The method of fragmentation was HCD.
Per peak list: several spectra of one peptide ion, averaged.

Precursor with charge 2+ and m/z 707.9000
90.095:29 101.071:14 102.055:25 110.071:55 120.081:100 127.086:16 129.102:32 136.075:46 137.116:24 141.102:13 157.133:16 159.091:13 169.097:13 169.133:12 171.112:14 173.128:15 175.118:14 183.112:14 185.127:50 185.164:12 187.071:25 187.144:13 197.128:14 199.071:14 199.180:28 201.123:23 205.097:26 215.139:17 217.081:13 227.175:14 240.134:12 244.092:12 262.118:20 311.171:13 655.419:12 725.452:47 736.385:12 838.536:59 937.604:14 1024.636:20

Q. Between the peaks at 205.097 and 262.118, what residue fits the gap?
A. The difference is 57.021, which corresponds to glycine (G), residue mass 57.021.

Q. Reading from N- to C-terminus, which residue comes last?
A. R = arginine.

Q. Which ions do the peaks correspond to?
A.
y(1)	185.127
y(7)	725.452
y(8)	838.536
y(9)	937.604
y(10)	1024.636
b(2)	205.097
b(3)	262.118
int GGE	244.092
imm E	102.055
imm F	120.081

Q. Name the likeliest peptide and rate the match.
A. FGGESVLAGSIIVR(+10) (very high)

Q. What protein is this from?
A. Large ribosomal subunit protein bL27 (rpmA, P0A7L8), residues 26 to 39.